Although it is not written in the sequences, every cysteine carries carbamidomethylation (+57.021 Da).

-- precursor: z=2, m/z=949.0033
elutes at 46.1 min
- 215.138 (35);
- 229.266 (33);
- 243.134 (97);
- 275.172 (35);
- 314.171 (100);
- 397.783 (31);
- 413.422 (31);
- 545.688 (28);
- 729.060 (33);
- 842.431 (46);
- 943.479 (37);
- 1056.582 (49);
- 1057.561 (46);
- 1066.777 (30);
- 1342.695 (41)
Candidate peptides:
1. LEALEDAVLTGYSLFQK (90%)
PTMs: none | Theoretical neutral mass: 1895.9880 Da | Precursor error: +2.1 ppm | Intensity explained: 59% | Bond coverage: 6 of 16 | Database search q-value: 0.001 | Measured neutral mass: 1895.992 Da
Ions assigned:
m/z 215.138: a(2)
m/z 243.134: b(2)
m/z 275.172: y(2)
m/z 314.171: b(3)
m/z 842.431: y(7)
m/z 943.479: y(8)
m/z 1056.582: y(9)

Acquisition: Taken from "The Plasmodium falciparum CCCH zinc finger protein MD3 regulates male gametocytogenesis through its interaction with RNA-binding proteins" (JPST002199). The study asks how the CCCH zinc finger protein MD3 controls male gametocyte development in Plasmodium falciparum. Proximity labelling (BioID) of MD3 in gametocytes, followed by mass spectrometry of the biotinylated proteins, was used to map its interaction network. Sample conditions: organism: Plasmodium falciparum. Proteins were subjected to digestion with trypsin. The technique used to fragment the peptides was HCD.